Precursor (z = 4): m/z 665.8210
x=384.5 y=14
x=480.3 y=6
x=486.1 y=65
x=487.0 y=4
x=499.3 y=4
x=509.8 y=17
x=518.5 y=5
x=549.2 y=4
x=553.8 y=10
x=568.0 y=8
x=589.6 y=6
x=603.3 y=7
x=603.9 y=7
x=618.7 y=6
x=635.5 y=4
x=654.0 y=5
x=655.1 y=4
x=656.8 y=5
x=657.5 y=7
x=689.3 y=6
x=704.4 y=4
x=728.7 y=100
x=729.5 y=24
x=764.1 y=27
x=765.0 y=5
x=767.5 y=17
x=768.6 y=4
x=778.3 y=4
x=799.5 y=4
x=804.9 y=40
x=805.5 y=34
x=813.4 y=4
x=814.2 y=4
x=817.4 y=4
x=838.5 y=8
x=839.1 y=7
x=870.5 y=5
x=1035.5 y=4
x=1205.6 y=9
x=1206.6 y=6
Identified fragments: 767.5 y7+, 384.5 y7++, 549.2 y10++ +QSD, 728.7 y13++ +PNF, 486.1 y13+++, 764.1 y14++ +A, 509.8 y14+++, 813.4 y15++ +V, 804.9 y21+++, 778.3 b6+, 1035.5 b8+ +KE, 518.5 b8++, 568.0 b9++ +V, 1205.6 b10+ +A, 603.3 b10++, 768.6 y7+ isotope
Potential peptides:
1. FTLDWDKEVAPNFQSDPESAVHK: fairly high, 90%
Mods: none | Stretches of unproven order: F1-T2, L3-D6, K7-E8, P11-F13, Q14-D16, P17-K23

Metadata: The origin of the sample is Magallana gigas. The sample: material: gill mitochondria; extract: phosphoprotein-enriched mitochondrial proteins. Protease for the digest: trypsin. Fragmentation technique: CID. MS2 resolution: low (0.5 m/z tolerance).